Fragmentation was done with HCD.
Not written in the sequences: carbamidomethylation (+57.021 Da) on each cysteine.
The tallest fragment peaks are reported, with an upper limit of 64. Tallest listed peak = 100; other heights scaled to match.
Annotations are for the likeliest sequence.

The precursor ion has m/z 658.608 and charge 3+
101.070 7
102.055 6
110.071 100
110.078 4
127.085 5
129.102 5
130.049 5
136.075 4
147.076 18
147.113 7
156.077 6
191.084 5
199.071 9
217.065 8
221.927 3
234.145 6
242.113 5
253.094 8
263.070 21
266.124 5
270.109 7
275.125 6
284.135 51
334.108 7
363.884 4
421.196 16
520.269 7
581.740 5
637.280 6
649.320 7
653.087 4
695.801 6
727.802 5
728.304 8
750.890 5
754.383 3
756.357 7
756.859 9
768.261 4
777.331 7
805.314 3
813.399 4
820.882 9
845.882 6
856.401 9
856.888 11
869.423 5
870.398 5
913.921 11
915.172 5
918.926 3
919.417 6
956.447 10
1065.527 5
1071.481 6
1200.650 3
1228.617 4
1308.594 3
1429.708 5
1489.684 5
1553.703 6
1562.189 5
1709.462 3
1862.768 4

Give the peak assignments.
147.076 is y1+ | 284.135 is y2+ | 421.196 is y3+ | 520.269 is y4+ | 756.357 is y12++ | 263.070 is b2+ | 334.108 is b3+ | 581.740 is b10++ | 777.331 is b13++ | 130.049 is y1-NH3+ | 266.124 is y2-H2O+ | 199.071 is b2-CH4SO+ | 270.109 is b3-CH4SO+ | 637.280 is parent-CH4SO+++ | 253.094 is internal-HD | 275.125 is internal-HH | 101.070 is imm. Q | 102.055 is imm. E | 110.071 is imm. H | 136.075 is imm. Y | 756.859 is y12++ M+1

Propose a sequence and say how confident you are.
M[+15.9949]DAEFRHDSGYEVHHQ
Probability correct: 99%
Close rivals: none found

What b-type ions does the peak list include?
b2, b3, b10 and b13.

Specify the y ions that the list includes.
y1, y2, y3, y4 and y12.

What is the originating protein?
Amyloid-beta precursor protein (APP, P05067), residues 671 to 686.